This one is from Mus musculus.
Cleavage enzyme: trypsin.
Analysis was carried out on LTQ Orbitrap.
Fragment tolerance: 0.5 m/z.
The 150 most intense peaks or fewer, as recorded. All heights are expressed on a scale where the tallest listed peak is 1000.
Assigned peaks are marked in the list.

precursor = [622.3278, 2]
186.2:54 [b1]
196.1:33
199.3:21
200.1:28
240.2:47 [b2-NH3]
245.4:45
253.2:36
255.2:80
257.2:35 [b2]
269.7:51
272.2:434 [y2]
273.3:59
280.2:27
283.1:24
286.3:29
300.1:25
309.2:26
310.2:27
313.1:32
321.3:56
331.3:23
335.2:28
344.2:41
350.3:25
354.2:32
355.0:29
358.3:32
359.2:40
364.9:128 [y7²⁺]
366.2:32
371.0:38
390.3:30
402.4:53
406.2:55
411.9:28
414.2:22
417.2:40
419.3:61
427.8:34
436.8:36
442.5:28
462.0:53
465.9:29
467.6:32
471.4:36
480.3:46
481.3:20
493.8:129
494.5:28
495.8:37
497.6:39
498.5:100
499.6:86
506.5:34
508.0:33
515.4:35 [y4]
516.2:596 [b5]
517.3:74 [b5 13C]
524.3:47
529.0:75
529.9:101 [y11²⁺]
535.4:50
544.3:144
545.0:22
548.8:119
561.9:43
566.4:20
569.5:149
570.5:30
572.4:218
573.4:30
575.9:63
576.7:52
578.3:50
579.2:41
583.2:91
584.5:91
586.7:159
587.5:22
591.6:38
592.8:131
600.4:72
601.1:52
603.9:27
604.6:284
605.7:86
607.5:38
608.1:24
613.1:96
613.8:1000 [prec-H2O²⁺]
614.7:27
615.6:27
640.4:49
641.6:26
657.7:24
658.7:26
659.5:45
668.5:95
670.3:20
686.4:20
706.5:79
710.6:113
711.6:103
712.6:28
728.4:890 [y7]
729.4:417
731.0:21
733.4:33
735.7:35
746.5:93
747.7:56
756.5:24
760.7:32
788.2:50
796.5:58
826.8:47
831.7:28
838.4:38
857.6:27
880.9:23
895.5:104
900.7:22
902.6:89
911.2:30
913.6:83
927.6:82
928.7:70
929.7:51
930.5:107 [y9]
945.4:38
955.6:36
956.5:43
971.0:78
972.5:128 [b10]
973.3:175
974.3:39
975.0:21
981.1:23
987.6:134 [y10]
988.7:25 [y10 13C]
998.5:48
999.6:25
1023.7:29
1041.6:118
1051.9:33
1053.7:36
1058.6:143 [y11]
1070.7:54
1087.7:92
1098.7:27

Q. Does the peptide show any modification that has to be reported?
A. Yes. What should be reported: carbamidomethylation on the N-terminus.

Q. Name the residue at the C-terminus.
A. R = arginine.

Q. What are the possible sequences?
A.
* [Carbamidomethyl]-KAGSDAAASRPR, probable